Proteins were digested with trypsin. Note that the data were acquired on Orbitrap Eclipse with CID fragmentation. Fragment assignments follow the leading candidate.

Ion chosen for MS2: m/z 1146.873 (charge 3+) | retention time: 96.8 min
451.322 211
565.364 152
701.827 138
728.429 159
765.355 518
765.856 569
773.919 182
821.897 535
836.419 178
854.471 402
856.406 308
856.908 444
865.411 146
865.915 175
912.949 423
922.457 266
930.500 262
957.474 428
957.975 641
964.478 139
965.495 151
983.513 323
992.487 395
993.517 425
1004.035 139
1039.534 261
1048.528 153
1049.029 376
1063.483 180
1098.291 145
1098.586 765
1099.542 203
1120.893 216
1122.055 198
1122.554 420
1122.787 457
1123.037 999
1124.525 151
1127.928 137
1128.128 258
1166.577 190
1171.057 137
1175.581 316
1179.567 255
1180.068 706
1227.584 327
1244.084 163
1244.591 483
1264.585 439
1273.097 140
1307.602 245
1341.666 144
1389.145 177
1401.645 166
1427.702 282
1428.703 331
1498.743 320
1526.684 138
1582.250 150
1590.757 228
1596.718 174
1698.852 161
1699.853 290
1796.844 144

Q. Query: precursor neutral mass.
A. Neutral mass = 3 × (m/z − 1.00728) = 3437.597 Da.

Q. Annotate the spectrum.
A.
| m/z | ion |
|---|---|
| 451.322 | y1 |
| 565.364 | y2 |
| 728.429 | y3 |
| 1596.718 | y11 |
| 1796.844 | y13 |
| 836.419 | b4 |
| 964.478 | b5 |
| 1264.585 | b8 |
| 1401.645 | b9 |
| 765.355 | b10++ |
| 821.897 | b11++ |
| 865.411 | b12++ |
| 957.474 | b14++ |
| 1122.055 | b17++ |
| 1179.567 | b18++ |
| 1244.084 | b19++ |
| 854.471 | y5-H3PO4 |
| 983.513 | y6-H3PO4 |
| 1063.483 | y6-H2O |
| 1227.584 | y8-H3PO4 |
| 1427.702 | y10-H3PO4 |
| 1498.743 | y11-H3PO4 |
| 1698.852 | y13-H3PO4 |
| 856.406 | b12-H2O++ |
| 856.908 | b12-NH3++ |
| 912.949 | b13-H2O++ |
| 1048.528 | b16-H2O++ |
| 1049.029 | b16-NH3++ |
| 1171.057 | b18-NH3++ |
| 765.856 | b10++ iso1 |
| 865.915 | b12++ iso1 |
| 957.975 | b14++ iso1 |
| 1122.554 | b17++ iso1 |
| 1428.703 | y10-H3PO4 iso1 |
| 1699.853 | y13-H3PO4 iso1 |

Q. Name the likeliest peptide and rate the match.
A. [+304.2071]-LC[+57.0215]EEQGQDHQISIASLEDEGS[+79.9663]YNK[+304.2071] - confident, 99%

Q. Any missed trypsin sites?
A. None present.